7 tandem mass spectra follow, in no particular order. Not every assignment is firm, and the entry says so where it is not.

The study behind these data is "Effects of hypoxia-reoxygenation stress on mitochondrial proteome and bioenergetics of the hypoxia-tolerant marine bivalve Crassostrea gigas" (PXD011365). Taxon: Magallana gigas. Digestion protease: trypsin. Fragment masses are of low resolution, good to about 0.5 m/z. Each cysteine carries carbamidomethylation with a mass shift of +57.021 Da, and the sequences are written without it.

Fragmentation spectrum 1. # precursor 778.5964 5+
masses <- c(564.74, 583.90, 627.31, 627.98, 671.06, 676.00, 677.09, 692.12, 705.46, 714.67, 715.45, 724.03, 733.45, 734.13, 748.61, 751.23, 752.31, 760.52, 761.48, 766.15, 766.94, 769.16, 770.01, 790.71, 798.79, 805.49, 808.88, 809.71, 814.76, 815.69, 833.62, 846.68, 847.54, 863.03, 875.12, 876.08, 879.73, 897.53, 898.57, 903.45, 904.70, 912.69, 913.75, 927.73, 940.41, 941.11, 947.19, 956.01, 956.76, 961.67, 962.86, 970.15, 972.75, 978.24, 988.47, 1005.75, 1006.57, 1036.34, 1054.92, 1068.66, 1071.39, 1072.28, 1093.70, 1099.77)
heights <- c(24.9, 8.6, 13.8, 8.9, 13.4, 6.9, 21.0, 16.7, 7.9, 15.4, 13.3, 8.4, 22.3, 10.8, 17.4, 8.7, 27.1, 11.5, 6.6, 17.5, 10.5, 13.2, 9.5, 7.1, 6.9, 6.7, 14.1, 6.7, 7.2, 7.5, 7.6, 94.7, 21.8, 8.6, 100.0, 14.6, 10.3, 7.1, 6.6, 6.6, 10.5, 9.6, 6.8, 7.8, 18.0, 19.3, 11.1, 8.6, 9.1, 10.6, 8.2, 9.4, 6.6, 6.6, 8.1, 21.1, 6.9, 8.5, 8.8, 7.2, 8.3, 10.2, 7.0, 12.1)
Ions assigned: 677.09: b12^2+, 733.45: b13^2+ +I, 956.01: b17^2+, 1005.75: b18^2+ +V, 1099.77: b20^2+ +MG, 846.68: y24^3+ or y16^2+, 940.41: b8 or y18^2+, 1071.39: b19^2+ or y20^2+
Candidate: ELPDEDKIELAVINPAYVMGPVIN(+0.98)GSMSTSSEVVKR - about even, 40%

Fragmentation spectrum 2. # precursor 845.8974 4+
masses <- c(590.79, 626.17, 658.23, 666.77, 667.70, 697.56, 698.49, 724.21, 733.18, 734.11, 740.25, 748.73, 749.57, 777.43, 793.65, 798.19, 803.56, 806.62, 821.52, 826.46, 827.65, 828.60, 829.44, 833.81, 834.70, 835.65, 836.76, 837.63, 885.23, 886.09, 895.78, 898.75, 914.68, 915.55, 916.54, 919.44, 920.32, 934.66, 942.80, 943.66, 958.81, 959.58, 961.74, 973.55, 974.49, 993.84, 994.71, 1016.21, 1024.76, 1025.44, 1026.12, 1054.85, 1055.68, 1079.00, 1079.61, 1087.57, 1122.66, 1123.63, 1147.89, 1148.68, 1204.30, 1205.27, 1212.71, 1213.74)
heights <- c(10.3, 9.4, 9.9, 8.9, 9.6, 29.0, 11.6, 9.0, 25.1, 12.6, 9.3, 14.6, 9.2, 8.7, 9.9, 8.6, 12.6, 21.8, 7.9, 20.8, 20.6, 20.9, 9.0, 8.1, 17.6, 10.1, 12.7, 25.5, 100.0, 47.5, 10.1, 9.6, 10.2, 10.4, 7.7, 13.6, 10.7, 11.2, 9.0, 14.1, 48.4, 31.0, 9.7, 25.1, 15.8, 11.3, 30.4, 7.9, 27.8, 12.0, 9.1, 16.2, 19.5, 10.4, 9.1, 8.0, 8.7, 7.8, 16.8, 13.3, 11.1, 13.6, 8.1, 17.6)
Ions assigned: 697.56: y6, 826.46: y7 +E, 973.55: y8 +F, 828.60: y15^2+, 914.68: y17^2+ +DG, 1024.76: y19^2+ +YG, 1055.68: b19^2+, 698.49: y6 isotope, 974.49: y8 isotope
Candidate: YEN(+0.98)KPNICVTLYGDGAANQGQLFEAYNMAK - less likely, 25%; YENKPN(+0.98)ICVTLYGDGAANQGQLFEAYNMAK - less likely, 25%; YENKPNICVTLYGDGAANQGQLFEAYNMAK selected as M+1 - less likely, 15%; YENKPNICVTLYGDGAAN(+0.98)QGQLFEAYNMAK - less likely, 5%

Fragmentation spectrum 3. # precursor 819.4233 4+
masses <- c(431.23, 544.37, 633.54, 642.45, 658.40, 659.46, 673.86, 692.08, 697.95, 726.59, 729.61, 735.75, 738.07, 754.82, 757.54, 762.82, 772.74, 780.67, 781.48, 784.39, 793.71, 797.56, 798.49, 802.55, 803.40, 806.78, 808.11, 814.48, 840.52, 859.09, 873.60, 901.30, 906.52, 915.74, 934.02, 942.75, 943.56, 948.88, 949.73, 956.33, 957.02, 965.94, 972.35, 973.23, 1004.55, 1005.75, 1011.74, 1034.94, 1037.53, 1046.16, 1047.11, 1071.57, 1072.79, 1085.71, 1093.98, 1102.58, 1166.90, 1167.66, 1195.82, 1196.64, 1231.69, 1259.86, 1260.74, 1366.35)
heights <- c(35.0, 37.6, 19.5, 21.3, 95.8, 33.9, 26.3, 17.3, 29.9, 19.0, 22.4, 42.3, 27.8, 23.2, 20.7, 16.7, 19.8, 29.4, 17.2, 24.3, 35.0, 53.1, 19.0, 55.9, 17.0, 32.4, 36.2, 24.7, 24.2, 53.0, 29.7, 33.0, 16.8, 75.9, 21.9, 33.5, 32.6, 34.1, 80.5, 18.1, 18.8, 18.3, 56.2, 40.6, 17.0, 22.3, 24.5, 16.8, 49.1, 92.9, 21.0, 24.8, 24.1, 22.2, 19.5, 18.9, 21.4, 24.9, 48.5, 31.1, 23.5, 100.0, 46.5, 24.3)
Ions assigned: 431.23: y3 +QQR, 544.37: y4 +L, 658.40: y5 +N, 757.54: y6 +V, 814.48: y7 +G, 1071.57: y10 +EGA, 901.30: y16^2+, 949.73: y25^3+, 1085.71: b10, 673.86: b12^2+ +NF, 738.07: b13^2+ +Q, 802.55: b14^2+ +E, 859.09: b15^2+ +L, 915.74: b16^2+ +I, 1046.16: b18^2+ +NF, 1102.58: b19^2+ +I, 1195.82: b21^2+ +EG, 1259.86: b23^2+ +AG, 1366.35: b25^2+ +VN, 906.52: b16-H2O^2+, 972.35: b17^2+ or b9, 659.46: y5 isotope
Candidate: ILDSNKN(+0.98)GEINFQELINFIEGAGVNLQQR - more likely than not, 70%; ILDSN(+0.98)KNGEINFQELINFIEGAGVNLQQR - less likely, 15%; ILDSNKNGEIN(+0.98)FQELINFIEGAGVNLQQR - less likely, 10%
The peaks do not settle the modification site.
Taxon: Magallana gigas

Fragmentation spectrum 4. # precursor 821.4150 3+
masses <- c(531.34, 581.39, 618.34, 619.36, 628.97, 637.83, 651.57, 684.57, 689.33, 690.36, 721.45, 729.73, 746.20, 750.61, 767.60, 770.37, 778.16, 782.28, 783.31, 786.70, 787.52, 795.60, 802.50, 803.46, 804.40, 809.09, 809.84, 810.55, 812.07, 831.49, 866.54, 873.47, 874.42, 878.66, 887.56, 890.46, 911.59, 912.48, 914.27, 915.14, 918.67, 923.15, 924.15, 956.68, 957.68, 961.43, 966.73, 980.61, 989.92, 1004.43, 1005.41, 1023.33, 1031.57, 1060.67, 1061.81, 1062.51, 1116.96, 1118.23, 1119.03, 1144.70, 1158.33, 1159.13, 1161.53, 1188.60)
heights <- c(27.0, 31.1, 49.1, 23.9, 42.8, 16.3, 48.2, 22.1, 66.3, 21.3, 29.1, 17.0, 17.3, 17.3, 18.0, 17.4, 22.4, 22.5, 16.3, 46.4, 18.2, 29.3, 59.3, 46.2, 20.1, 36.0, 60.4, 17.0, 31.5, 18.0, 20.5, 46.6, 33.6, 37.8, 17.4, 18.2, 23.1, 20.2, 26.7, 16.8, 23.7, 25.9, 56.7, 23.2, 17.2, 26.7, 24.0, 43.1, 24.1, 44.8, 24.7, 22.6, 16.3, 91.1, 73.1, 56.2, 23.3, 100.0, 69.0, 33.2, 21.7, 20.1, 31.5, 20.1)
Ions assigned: 531.34: y4, 618.34: y5 +S, 689.33: y6 +A, 802.50: y7 +L, 873.47: y8 +A, 1004.43: y9 +M, 1188.60: y11 +AI, 1060.67: y19^2+, 1116.96: y20^2+ +L, 637.83: b11^2+, 795.60: b14^2+ +AIM, 887.56: b16^2+ +AL, 923.15: b17^2+ +A, 966.73: b18^2+ +S, 1144.70: b21^2+ +EVQ, 619.36: y5 isotope, 690.36: y6 isotope, 874.42: y8 isotope, 1005.41: y9 isotope
Candidate: QTLPEADKEFN(+0.98)AIMALASEVQR - highly likely, 85%; Q(+0.98)TLPEADKEFNAIMALASEVQR - less likely, 5%
The peaks do not settle the modification site.
Error: +3.0 ppm; Taxon: Magallana gigas

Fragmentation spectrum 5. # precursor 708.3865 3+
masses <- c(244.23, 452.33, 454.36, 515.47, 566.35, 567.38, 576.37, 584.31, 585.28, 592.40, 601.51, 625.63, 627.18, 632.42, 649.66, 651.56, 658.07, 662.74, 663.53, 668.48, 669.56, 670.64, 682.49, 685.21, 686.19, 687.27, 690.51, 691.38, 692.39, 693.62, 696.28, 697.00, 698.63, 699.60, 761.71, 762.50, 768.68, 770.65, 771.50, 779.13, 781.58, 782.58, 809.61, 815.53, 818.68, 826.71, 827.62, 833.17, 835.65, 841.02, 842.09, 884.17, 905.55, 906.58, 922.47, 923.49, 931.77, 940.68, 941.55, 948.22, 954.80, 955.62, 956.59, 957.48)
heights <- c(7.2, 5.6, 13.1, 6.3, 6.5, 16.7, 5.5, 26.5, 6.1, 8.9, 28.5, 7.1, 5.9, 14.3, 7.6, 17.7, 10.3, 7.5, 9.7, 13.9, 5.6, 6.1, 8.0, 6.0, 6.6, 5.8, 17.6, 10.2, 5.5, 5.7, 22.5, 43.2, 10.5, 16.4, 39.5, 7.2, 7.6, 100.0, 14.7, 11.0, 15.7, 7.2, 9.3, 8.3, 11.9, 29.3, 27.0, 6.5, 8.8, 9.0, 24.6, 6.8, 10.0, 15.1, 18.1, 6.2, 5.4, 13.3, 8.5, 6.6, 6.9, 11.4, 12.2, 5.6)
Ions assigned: 244.23: y2 +PK, 454.36: y4 +PI, 567.38: y5 +I, 668.48: y6 +T, 781.58: y7 +L, 515.47: y9^2+ +TM(+15.99), 601.51: y11^2+ +N(+0.98)G, 658.07: y12^2+ +I, 770.65: y14^2+ +PQ, 584.31: b5, 922.47: b8 +PQI, 779.13: b14^2+, 835.65: b15^2+ +I, 940.68: b17^2+ +PI, 761.71: y14-H2O^2+, 452.33: b4-H2O, 566.35: b5-H2O, 585.28: b5 isotope, 669.56: y6 isotope, 782.58: y7 isotope, 923.49: b8 isotope
Candidate: ELNLNPQIN(+0.98)GTM(+15.99)LTIPIPK - highly likely, 90%
Error: +1.5 ppm

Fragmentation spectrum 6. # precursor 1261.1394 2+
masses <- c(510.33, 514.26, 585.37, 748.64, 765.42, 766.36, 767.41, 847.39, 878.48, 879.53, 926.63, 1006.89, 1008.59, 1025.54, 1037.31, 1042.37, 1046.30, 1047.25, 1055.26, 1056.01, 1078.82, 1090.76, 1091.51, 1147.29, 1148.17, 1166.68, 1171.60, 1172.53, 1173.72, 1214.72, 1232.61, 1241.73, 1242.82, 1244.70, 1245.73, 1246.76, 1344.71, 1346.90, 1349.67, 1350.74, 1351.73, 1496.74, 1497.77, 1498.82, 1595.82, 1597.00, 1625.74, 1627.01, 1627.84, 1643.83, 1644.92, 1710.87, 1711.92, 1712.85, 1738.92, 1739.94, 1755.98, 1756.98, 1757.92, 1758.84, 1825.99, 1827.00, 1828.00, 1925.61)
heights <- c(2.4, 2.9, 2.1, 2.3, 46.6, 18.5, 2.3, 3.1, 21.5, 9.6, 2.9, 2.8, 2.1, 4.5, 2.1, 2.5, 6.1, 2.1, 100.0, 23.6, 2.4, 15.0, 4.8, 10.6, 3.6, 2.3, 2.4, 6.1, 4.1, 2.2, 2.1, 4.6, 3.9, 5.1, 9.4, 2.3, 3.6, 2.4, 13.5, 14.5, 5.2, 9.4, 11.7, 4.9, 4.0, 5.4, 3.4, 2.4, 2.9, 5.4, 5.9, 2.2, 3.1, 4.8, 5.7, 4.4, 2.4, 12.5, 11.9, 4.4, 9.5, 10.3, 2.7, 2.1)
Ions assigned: 765.42: y7, 878.48: y8 +L, 1349.67: y13, 1496.74: y14 +F, 1595.82: y15 +V, 1710.87: y16 +D, 1825.99: y17 +N(+0.98), 1055.26: y19^2+ +PW, 1090.76: y20^2+ +A, 1147.29: y21^2+ +L, 1025.54: b9, 1172.53: b10 +F, 1643.83: b15, 1756.98: b16 +L, 1244.70: y12-H2O, 1245.73: y12-NH3, 1008.59: b9-NH3, 1241.73: b11-H2O, 1625.74: b15-H2O, 1738.92: b16-H2O, 766.36: y7 isotope, 879.53: y8 isotope, 1173.72: b10 isotope, 1242.82: b11-H2O isotope, 1246.76: y12-NH3 isotope, 1644.92: b15 isotope, 1757.92: b16 isotope, 1827.00: y17 isotope
Candidate: VELAPWN(+0.98)DVFSPSSILPASFTSR - highly likely, 95%
Error: +4.2 ppm; Taxon: Magallana gigas

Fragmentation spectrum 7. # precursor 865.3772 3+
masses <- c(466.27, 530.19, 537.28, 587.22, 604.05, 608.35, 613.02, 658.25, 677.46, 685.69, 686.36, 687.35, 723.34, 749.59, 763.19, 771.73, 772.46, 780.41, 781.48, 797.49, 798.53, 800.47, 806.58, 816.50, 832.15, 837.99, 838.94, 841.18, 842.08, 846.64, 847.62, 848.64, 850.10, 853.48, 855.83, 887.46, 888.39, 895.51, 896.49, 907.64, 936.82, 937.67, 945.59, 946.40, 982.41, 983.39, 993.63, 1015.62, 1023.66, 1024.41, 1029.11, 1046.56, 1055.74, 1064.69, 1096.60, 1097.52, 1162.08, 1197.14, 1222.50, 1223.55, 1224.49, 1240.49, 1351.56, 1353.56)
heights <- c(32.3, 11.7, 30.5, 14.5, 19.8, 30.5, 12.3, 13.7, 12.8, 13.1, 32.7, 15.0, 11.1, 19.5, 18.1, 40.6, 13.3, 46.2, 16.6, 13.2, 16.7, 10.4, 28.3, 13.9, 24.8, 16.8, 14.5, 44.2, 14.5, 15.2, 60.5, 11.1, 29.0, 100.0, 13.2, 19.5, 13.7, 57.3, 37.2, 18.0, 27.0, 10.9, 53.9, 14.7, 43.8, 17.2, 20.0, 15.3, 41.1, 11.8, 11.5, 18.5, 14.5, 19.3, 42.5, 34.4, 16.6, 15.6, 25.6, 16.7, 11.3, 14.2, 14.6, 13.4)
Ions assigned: 466.27: y3 +YQR, 537.28: y4 +A, 608.35: y5 +A, 723.34: y6 +D, 780.41: y7 +G, 895.51: y8 +D, 982.41: y9 +S, 1096.60: y10 +N, 1353.56: y12 +EQ, 1162.08: y21^2+, 530.19: b5-H2O, 587.22: b6-H2O, 781.48: y7 isotope, 983.39: y9 isotope
Candidate: EAAEM(+15.99)GVVN(+0.98)HSVEQNSDGDAAYQR - more likely than not, 70%; EAAEM(+15.99)GVVNHSVEQNSDGDAAYQR selected as M+1 - less likely, 30%
The 1 Da shift has two readings: isotope or deamidation.